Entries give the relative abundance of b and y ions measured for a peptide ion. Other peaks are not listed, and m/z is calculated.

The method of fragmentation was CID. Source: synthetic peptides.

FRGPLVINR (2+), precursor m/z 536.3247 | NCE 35
175.1190	139	y1
251.1608	1	y4++
286.1712	12	b5++
289.1619	50	y2
304.1768	272	b2
335.7054	7	b6++
356.2292	28	y6++
361.1983	42	b3
384.7400	14	y7++
392.2474	12	b7++
402.2459	182	y3
449.2689	8	b8++
458.2510	10	b4
462.7905	75	y8++
501.3144	138	y4
571.3351	87	b5
614.3984	41	y5
670.4035	321	b6
711.4512	198	y6
768.4727	999	y7
783.4875	216	b7
897.5305	249	b8
924.5737	4	y8

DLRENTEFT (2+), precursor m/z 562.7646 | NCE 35
229.1183	63	b2
267.1339	368	y2
365.1799	4	b6++
385.2194	71	b3
396.1765	45	y3
429.7012	59	b7++
448.7090	265	y7++
497.2242	61	y4
503.2354	999	b8++
505.2511	250	y8++
514.2620	21	b4
611.2672	14	y5
628.3049	72	b5
729.3526	125	b6
740.3098	38	y6
858.3952	992	b7
896.4108	77	y7
1005.4636	410	b8
1009.4949	1	y8

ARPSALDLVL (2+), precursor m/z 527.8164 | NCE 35
228.1455	27	b2
231.1703	28	y2
242.1373	6	b5++
325.1983	5	b3
344.2544	6	y3
356.1928	4	b7++
412.2303	8	b4
412.7349	115	b8++
459.2813	4	y4
462.2691	999	b9++
483.2674	52	b5
492.2979	28	y9++
572.3654	9	y5
596.3515	10	b6
643.4025	2	y6
711.3784	16	b7
730.4345	1	y7
824.4625	95	b8
827.4873	58	y8
923.5309	63	b9
983.5884	2	y9

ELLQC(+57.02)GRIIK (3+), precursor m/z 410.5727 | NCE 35
147.1128	11	y1
187.1441	2	y3++
243.1339	15	b2
260.1969	9	y2
265.1947	8	y4++
293.7054	152	y5++
356.2180	8	b3
373.2809	7	y3
373.7207	999	y6++
429.2185	98	b7++
437.7500	854	y7++
484.2766	4	b4
485.7606	43	b8++
494.2920	218	y8++
529.3820	3	y4
542.3026	6	b9++
550.8340	5	y9++
586.4035	1	y5
644.3073	1	b5
746.4341	1	y6
857.4298	1	b7

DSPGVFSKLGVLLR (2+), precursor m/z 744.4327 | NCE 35
288.2030	10	y2
300.1190	1	b3
357.1405	26	b4
399.7816	2	y7++
401.2871	44	y3
443.2976	2	y8++
456.2089	28	b5
494.7585	1	b10++
500.3555	16	y4
516.8318	25	y9++
544.2928	1	b11++
557.3770	123	y5
566.3661	24	y10++
594.8768	28	y11++
603.2773	20	b6
643.4032	999	y12++
657.3768	3	b13++
670.4610	118	y6
686.9192	716	y13++
690.3093	11	b7
798.5560	59	y7
818.4043	5	b8
885.5880	156	y8
931.4883	47	b9
988.5098	9	b10
1032.6564	311	y9
1087.5782	19	b11
1131.7249	17	y10
1188.7463	34	y11
1200.6624	6	b12
1285.7991	14	y12
1313.7463	14	b13

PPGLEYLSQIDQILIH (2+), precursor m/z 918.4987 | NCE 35
269.1608	99	y2
365.2183	93	b4
382.2449	216	y3
490.2822	1	y8++
494.2609	253	b5
495.3289	149	y4
590.3402	12	y10++
623.3875	246	y5
657.3243	291	b6
671.8719	464	y11++
736.3932	9	y12++
738.4145	197	y6
770.4083	999	b7
821.4460	14	y14++
851.4985	147	y7
857.4404	240	b8
869.9724	291	y15++
979.5571	76	y8
985.4989	762	b9
1066.5891	394	y9
1098.5830	615	b10
1179.6732	150	y10
1213.6100	894	b11
1341.6685	584	b12
1342.7366	597	y11
1454.7526	497	b13
1471.7792	83	y12
1567.8367	550	b14
1584.8632	26	y13
1641.8846	23	y14
1680.9207	850	b15
1738.9374	10	y15

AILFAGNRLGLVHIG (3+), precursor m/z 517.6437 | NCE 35
185.1284	98	b2
189.1234	9	y2
213.1290	6	y4++
269.6710	2	y5++
298.1818	99	y6++
298.2125	99	b3
326.1823	20	y3
422.2454	161	b8++
425.2507	48	y4
445.2809	137	b4
478.7874	138	b9++
507.2982	50	b10++
538.3348	17	y5
553.8251	432	y11++
563.8402	51	b11++
573.3395	15	b6
595.3562	149	y6
613.3744	15	b12++
627.3593	839	y12++
683.9013	999	y13++
687.3824	9	b7
708.4403	34	y7
738.4459	14	b14++
740.4434	10	y14++
843.4835	19	b8
864.5414	2	y8
956.5676	2	b9
978.5844	1	y9
1013.5891	3	b10
1035.6058	1	y10
1126.6731	1	b11